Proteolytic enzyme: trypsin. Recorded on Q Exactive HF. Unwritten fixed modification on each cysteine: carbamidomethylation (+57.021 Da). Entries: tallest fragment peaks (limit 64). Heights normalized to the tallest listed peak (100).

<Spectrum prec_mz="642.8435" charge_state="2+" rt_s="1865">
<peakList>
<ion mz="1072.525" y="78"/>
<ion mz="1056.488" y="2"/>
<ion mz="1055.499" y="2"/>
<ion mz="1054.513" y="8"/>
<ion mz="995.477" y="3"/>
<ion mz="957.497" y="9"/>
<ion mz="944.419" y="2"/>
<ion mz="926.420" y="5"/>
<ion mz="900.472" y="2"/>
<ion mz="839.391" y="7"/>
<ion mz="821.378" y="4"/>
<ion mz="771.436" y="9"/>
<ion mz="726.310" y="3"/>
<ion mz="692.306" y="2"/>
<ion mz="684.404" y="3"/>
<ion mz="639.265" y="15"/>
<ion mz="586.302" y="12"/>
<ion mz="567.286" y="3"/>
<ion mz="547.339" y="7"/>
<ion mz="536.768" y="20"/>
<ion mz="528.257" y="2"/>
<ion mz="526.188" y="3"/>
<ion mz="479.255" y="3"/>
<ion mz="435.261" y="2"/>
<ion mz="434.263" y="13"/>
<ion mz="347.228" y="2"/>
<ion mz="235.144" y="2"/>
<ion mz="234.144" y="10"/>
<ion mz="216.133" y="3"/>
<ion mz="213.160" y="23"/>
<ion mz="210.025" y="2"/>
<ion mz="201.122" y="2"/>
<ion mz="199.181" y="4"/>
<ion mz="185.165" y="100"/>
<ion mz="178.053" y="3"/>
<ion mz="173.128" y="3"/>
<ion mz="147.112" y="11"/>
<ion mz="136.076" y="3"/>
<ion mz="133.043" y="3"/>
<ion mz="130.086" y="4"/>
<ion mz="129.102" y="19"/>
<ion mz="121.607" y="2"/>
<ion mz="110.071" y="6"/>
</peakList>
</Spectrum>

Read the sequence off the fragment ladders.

The precursor appears at m/z 642.8435 with charge 2+; its neutral mass is 1283.672 Da.

From a start of water plus a proton (19.018), the y ions read from the C-terminal end:
y1 147.112: +128.094 = K
y2 234.144: +87.032 = S
y3 347.228: +113.084 = L/I
y4 434.263: +87.035 = S
y5 547.339: +113.076 = L/I
y6 684.404: +137.065 = H
y7 771.436: +87.032 = S
y8 900.472: +129.036 = a mass that would fit E
y9 957.497: +57.025 = G
y10 1072.525: +115.028 = a mass that would fit D
From the last y ion to the intact peptide (MH+): 212.15 = maybe L/I + V; order not shown

What the steps support is [212.15 Da][115.028 Da]G[129.036 Da]SHLSLSK; they leave the rest open. Each L may be isoleucine.

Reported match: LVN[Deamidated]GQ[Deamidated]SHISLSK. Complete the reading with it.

212.15: LV, 212.152 by calculation
115.028: N[Deamidated], 115.027 by calculation
129.036: Q[Deamidated], 129.043 by calculation
Its calculated mass is 1283.672 Da, and the precursor gives 1283.672.

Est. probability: 0.99
Fragment ions: 110.07 H immonium, 129.10 y1-18, 130.09 y1-17, 147.11 y1, 173.13 internal-IS-28, 185.17 a2, 201.12 internal-IS, 213.16 b2, 216.13 y2-18, 234.14 y2, 347.23 y3, 434.26 y4, 479.26 y9^2, 528.26 y10-17^2, 536.77 y10^2, 547.34 y5, 586.30 y11^2, 684.40 y6, 771.44 y7, 900.47 y8, 957.50 y9, 1054.51 y10-18, 1055.50 y10-17, 1072.53 y10